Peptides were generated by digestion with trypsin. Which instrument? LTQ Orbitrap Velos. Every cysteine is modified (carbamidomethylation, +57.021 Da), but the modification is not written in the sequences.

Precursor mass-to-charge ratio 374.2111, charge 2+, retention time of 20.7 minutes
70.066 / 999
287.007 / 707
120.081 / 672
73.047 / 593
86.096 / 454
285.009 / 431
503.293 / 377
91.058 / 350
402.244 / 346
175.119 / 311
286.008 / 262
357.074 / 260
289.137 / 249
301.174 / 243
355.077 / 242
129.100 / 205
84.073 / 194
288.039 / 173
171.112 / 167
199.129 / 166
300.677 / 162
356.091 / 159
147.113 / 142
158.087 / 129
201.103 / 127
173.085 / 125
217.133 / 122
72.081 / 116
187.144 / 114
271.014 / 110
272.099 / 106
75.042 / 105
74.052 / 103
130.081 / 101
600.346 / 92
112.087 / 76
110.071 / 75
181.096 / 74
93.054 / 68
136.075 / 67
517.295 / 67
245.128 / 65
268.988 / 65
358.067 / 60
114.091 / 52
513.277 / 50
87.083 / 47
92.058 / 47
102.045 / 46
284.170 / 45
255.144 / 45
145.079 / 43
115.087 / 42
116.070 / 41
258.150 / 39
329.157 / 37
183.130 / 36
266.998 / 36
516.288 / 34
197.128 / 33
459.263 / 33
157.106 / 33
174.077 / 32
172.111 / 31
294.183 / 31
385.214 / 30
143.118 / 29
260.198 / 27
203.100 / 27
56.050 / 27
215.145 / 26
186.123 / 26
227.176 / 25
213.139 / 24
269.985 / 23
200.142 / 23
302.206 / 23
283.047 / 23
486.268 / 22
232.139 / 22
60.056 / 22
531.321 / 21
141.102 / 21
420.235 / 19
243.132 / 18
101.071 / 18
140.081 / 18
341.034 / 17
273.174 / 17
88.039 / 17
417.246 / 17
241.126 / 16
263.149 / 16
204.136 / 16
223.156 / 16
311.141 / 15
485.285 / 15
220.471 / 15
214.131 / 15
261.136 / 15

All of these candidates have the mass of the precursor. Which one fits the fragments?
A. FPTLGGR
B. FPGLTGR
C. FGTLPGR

A fits best. Matched fragment ions of the b and y series: 9 for A, 7 for B and 5 for C.

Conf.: very high
Marked peaks:
70.066  Imm-P
86.096  Imm-L/I
112.087  Imm-R-NH3
120.081  Imm-F
175.119  y1
214.131  y2-H2O
217.133  a2
232.139  y2
245.128  b2
300.677  y6²⁺
385.214  y4-NH3
402.244  y4
459.263  b4
485.285  y5-H2O
486.268  y5-NH3
503.293  y5
516.288  b5
600.346  y6